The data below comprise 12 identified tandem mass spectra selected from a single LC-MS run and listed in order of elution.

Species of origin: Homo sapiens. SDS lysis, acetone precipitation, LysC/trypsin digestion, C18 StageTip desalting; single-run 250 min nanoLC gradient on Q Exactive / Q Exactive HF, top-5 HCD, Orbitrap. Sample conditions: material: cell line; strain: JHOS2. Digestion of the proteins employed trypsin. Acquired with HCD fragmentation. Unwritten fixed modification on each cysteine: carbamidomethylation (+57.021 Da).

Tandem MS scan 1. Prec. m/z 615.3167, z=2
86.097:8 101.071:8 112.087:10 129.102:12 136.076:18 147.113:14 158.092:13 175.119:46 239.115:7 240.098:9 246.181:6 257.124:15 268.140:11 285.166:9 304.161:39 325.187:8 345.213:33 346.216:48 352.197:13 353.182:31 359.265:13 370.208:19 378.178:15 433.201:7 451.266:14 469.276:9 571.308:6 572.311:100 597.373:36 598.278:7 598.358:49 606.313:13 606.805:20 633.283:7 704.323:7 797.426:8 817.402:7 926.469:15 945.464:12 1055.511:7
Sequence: QRQLAAEEER (very strong)
Formula: C49H84N18O19; Share of listed intensity explained: 34%; Bond coverage: 7 of 9; Neutral mass: 1228.619 Da
Ions assigned: 86.097 (L/I immonium), 101.071 (a1+), 112.087 (R-NH3 immonium), 158.092 (y1-NH3+), 175.119 (y1+), 268.140 (b2-NH3+), 285.166 (b2+), 304.161 (y2+), 433.201 (y3+), 606.313 (parent-H2O++), 606.805 (parent-NH3++), 633.283 (y5+), 704.323 (y6+), 797.426 (b7+), 817.402 (y7+), 926.469 (b8+), 945.464 (y8+), 1055.511 (b9+)

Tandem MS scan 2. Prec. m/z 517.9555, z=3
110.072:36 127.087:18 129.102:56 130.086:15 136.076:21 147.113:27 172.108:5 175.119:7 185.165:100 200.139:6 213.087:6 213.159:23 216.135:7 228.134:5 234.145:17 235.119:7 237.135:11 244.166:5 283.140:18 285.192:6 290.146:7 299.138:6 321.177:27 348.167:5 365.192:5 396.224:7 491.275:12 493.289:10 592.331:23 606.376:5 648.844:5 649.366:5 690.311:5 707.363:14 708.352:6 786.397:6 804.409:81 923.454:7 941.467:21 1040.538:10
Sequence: (carb)-VLKQVHPDTGISSK (very strong)
Formula: C67H114N20O22; Share of listed intensity explained: 61%; Bond coverage: 9 of 13; Neutral mass: 1550.845 Da
Ions assigned: 110.072 (H immonium), 129.102 (y1-H2O+), 130.086 (y1-NH3+), 147.113 (y1+), 200.139 (internal QV-CO), 213.087 (internal PD), 216.135 (y2-H2O+), 228.134 (internal QV), 234.145 (y2+), 235.119 (internal HP), 237.135 (internal VH), 321.177 (y3+), 365.192 (internal QVH), 493.289 (internal KQVH), 592.331 (y6+), 648.844 (y12++), 707.363 (y7+), 786.397 (y8-H2O+), 804.409 (y8+), 923.454 (y9-H2O+), 941.467 (y9+), 1040.538 (y10+)

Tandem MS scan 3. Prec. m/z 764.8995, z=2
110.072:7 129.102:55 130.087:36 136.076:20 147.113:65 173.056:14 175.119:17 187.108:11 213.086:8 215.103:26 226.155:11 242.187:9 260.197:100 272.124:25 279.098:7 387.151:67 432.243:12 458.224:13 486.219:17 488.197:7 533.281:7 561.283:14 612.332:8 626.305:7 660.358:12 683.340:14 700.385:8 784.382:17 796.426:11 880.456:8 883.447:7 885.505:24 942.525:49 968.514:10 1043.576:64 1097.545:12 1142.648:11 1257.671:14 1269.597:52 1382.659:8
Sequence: GDVDVTGPKVEGDLK (very strong)
Formula: C65H109N17O25; Share of listed intensity explained: 82%; Bond coverage: 11 of 14; Neutral mass: 1527.784 Da
Ions assigned: 129.102 (y1-H2O+), 130.087 (y1-NH3+), 147.113 (y1+), 173.056 (b2+), 187.108 (internal DV-CO), 215.103 (internal DV), 226.155 (internal PK), 242.187 (y2-H2O+), 260.197 (y2+), 272.124 (b3+), 387.151 (b4+), 432.243 (y4+), 458.224 (a5+), 486.219 (b5+), 561.283 (y5+), 660.358 (y6+), 885.505 (y8+), 942.525 (y9+), 968.514 (b10+), 1043.576 (y10+), 1097.545 (b11+), 1142.648 (y11+), 1257.671 (y12+), 1269.597 (b13+)

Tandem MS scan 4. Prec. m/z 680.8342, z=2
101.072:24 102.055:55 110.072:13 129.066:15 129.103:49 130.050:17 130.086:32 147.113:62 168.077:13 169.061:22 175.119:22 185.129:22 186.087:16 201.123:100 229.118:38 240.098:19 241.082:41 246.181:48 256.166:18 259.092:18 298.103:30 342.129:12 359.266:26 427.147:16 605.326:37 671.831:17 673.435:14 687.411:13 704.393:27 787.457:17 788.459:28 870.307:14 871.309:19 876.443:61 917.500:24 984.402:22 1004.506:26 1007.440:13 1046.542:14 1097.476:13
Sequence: QGEEEDAEIIVK with an M+1 precursor (strong)
Formula: C57H94N14O24; Share of listed intensity explained: 43%; Bond coverage: 5 of 11; Neutral mass: 1359.654 Da (M+1 peak)
Ions assigned: 101.072 (a1+), 102.055 (E immonium), 129.103 (y1-H2O+), 130.086 (y1-NH3+), 147.113 (y1+), 168.077 (b2-H2O+), 169.061 (b2-NH3+), 186.087 (b2+), 246.181 (y2+), 298.103 (b3-NH3+), 359.266 (y3+), 427.147 (b4-NH3+), 787.457 (y7+), 788.459 (y7+ isotope), 870.307 (b8-H2O+), 871.309 (b8-H2O+ isotope)

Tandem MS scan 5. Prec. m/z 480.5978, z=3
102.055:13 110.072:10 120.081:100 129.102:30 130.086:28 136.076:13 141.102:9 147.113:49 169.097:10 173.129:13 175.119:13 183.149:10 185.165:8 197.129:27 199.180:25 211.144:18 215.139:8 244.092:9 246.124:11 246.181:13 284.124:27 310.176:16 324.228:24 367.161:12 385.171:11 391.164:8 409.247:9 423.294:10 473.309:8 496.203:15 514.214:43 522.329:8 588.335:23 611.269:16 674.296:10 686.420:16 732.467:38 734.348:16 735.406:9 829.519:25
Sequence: PADTEPPPLLVYK (very strong)
Formula: C68H106N14O20; Share of listed intensity explained: 57%; Bond coverage: 10 of 12; Neutral mass: 1438.772 Da
Ions assigned: 102.055 (E immonium), 129.102 (y1-H2O+), 130.086 (y1-NH3+), 136.076 (Y immonium), 141.102 (a2+), 147.113 (y1+), 169.097 (b2+), 183.149 (internal PL-CO), 211.144 (internal PL), 284.124 (b3+), 310.176 (y2+), 324.228 (internal PLL), 367.161 (b4-H2O+), 385.171 (b4+), 409.247 (y3+), 423.294 (internal PLLV), 496.203 (b5-H2O+), 514.214 (b5+), 522.329 (y4+), 611.269 (b6+), 732.467 (y6+), 829.519 (y7+)

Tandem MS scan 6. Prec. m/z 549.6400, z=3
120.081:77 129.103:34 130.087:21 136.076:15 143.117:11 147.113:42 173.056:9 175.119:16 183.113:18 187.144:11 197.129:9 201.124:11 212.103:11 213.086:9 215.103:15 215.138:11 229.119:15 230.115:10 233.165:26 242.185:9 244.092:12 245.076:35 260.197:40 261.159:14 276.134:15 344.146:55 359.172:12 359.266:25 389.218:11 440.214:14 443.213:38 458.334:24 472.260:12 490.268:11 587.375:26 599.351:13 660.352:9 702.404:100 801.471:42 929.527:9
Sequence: IFQTLN(deam)GAVDEVVLK (very strong)
Formula: C75H123N17O24; Share of listed intensity explained: 87%; Bond coverage: 11 of 14; Neutral mass: 1645.898 Da
Ions assigned: 120.081 (F immonium), 129.103 (y1-H2O+), 130.087 (y1-NH3+), 147.113 (y1+), 173.056 (internal N(deam)G), 187.144 (internal TL-CO), 197.129 (internal TL-H2O), 201.124 (internal LN(deam)-CO), 212.103 (internal QT-H2O), 215.103 (internal VD), 215.138 (internal TL), 229.119 (internal LN(deam)), 230.115 (internal QT), 233.165 (a2+), 242.185 (y2-H2O+), 244.092 (internal N(deam)GA), 245.076 (internal DE), 260.197 (y2+), 261.159 (b2+), 276.134 (internal FQ), 344.146 (internal VDE), 359.266 (y3+), 389.218 (b3+), 443.213 (internal VDEV), 458.334 (y4+), 472.260 (b4-H2O+), 490.268 (b4+), 587.375 (y5+), 702.404 (y6+), 801.471 (y7+), 929.527 (y9+)

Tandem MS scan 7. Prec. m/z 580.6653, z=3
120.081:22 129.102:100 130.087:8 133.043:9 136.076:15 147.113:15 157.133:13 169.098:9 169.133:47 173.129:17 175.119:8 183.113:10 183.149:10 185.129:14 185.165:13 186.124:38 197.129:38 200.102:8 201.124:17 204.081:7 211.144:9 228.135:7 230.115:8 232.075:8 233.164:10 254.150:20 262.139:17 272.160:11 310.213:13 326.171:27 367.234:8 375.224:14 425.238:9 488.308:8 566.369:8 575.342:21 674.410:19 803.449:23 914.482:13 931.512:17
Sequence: IASLPVEVQEVSLLDK (very strong)
Formula: C78H134N18O26; Share of listed intensity explained: 54%; Bond coverage: 10 of 15; Neutral mass: 1738.974 Da
Ions assigned: 129.102 (y1-H2O+), 130.087 (y1-NH3+), 147.113 (y1+), 157.133 (a2+), 185.129 (b2+), 254.150 (b3-H2O+), 262.139 (y2+), 272.160 (b3+), 310.213 (internal LPV), 326.171 (internal PVE), 367.234 (b4-H2O+), 375.224 (y3+), 425.238 (internal PVEV), 488.308 (y4+), 575.342 (y5+), 674.410 (y6+), 803.449 (y7+), 914.482 (y8-NH3+), 931.512 (y8+)

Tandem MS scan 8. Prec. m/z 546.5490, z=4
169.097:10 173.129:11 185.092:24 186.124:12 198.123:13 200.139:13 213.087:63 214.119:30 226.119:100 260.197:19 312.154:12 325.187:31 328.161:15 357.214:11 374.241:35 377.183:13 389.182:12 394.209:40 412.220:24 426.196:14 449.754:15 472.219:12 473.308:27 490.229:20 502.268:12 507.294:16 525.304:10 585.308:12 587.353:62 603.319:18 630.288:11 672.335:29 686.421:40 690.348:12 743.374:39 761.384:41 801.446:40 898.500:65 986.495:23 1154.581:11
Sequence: TPSFGISAPQVSIPDVNVNLK (very strong)
Formula: C98H159N25O31; Share of listed intensity explained: 90%; Bond coverage: 12 of 20; Neutral mass: 2182.167 Da
Ions assigned: 169.097 (internal AP), 185.092 (internal PS), 186.124 (internal VN-CO), 198.123 (internal PQ-CO), 213.087 (internal PD), 214.119 (internal VN), 226.119 (internal PQ), 260.197 (y2+), 312.154 (internal PDV), 325.187 (internal PQV), 328.161 (internal NVN), 357.214 (y3-NH3+), 374.241 (y3+), 389.182 (internal PSFG), 412.220 (internal PQVS), 426.196 (internal PDVN), 449.754 (y8++), 472.219 (b5-H2O+), 473.308 (y4+), 490.229 (b5+), 502.268 (internal PSFGI), 525.304 (internal PQVSI), 585.308 (b6-H2O+), 587.353 (y5+), 603.319 (b6+), 672.335 (b7-H2O+), 686.421 (y6+), 690.348 (b7+), 743.374 (b8-H2O+), 761.384 (b8+), 801.446 (y7+), 898.500 (y8+), 986.495 (b10+), 1154.581 (b12-H2O+)

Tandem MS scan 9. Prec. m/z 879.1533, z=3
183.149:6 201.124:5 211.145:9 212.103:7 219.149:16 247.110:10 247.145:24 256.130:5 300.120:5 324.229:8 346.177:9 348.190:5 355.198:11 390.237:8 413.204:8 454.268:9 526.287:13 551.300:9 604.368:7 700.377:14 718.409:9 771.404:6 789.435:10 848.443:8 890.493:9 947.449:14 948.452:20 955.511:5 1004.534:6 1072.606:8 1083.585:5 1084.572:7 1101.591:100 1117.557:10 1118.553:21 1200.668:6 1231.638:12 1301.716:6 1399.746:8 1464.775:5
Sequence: VFLSSLAPSAVVYTVPNTGQTIGSVK (strong)
Formula: C120H195N29O37; Share of listed intensity explained: 61%; Bond coverage: 12 of 25; Neutral mass: 2634.438 Da
Ions assigned: 201.124 (internal LS), 212.103 (internal PN), 219.149 (a2+), 247.145 (b2+), 256.130 (internal APS), 348.190 (internal FLS), 355.198 (internal PSAV), 390.237 (y4+), 454.268 (internal PSAVV), 551.300 (y11++), 604.368 (y6+), 718.409 (b7+), 789.435 (y8+), 890.493 (y9+), 955.511 (b10-H2O+), 1004.534 (y10+), 1072.606 (b11+), 1083.585 (y11-H2O+), 1084.572 (y11-NH3+), 1101.591 (y11+), 1200.668 (y12+), 1301.716 (y13+), 1464.775 (y14+)

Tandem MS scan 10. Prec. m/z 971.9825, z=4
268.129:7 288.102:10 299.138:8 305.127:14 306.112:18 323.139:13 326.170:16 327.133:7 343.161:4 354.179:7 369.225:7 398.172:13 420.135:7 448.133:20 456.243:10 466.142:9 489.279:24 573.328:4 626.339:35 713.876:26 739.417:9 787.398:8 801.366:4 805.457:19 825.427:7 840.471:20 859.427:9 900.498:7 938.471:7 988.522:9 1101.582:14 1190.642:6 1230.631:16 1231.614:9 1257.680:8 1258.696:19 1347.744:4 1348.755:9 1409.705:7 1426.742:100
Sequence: SMSCPSTGLTEDILTHIGNVASSVPVENFTIHGGLSR with an M+1 precursor (strong)
Formula: C165H267N47O57S2; Share of listed intensity explained: 63%; Bond coverage: 10 of 36; Neutral mass: 3883.901 Da (M+1 peak)
Ions assigned: 288.102 (b3-H2O+), 306.112 (b3+), 326.170 (internal PVE), 343.161 (internal VEN), 448.133 (b4-H2O+), 456.243 (internal PSTGL), 466.142 (b4+), 489.279 (y5+), 626.339 (y6+), 713.876 (y13++), 739.417 (y7+), 840.471 (y8+), 988.522 (y28+++), 1101.582 (y10+), 1230.631 (y11+), 1409.705 (y13-NH3+), 1426.742 (y13+)

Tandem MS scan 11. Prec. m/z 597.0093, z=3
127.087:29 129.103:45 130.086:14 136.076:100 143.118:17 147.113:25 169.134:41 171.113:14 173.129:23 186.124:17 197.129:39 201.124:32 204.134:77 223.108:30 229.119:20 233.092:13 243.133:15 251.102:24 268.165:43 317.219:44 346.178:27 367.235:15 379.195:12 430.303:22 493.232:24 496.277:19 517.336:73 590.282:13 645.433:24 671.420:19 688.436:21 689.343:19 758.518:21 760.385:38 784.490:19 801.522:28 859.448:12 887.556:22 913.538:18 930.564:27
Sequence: YSLEPVAVELK(carb)SLLGK (very strong)
Formula: C82H137N19O25; Share of listed intensity explained: 89%; Bond coverage: 13 of 15; Neutral mass: 1788.006 Da
Ions assigned: 129.103 (y1-H2O+), 130.086 (y1-NH3+), 136.076 (Y immonium), 143.118 (internal VA-CO), 147.113 (y1+), 169.134 (internal PV-CO), 171.113 (internal VA), 173.129 (internal SL-CO), 186.124 (y2-H2O+), 197.129 (internal PV), 201.124 (internal SL), 204.134 (y2+), 223.108 (a2+), 229.119 (internal VE), 233.092 (b2-H2O+), 243.133 (internal LE), 251.102 (b2+), 268.165 (internal PVA), 317.219 (y3+), 346.178 (b3-H2O+), 367.235 (internal PVAV), 430.303 (y4+), 493.232 (b4+), 496.277 (internal PVAVE), 517.336 (y5+), 590.282 (b5+), 688.436 (y6+), 689.343 (b6+), 760.385 (b7+), 784.490 (y7-NH3+), 801.522 (y7+), 859.448 (b8+), 913.538 (y8-NH3+), 930.564 (y8+)

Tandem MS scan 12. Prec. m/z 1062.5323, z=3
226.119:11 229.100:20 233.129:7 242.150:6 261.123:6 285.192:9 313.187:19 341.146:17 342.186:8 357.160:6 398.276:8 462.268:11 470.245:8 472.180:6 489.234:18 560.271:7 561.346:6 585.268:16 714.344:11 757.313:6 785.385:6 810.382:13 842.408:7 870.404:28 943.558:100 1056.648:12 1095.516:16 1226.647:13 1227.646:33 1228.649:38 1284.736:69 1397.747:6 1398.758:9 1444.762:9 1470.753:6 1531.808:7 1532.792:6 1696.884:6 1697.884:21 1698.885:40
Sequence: EGVPGADMLPQPYLDASCPMLPTALVSLSR (strong)
Formula: C139H225N35O44S3; Share of listed intensity explained: 62%; Bond coverage: 10 of 29; Neutral mass: 3184.575 Da
Ions assigned: 226.119 (internal PQ), 229.100 (internal PM), 233.129 (internal PY-CO), 261.123 (internal PY), 341.146 (internal PGAD), 342.186 (internal MLP), 462.268 (y4+), 470.245 (internal MLPQ), 489.234 (internal PYLD), 560.271 (internal PYLDA), 561.346 (y5+), 585.268 (internal PGADML), 714.344 (internal PQPYLD), 757.313 (b8+), 842.408 (a9+), 870.404 (b9+), 943.558 (y9+), 1056.648 (y10+), 1095.516 (b11+), 1284.736 (y12+), 1444.762 (y13+), 1531.808 (y14+)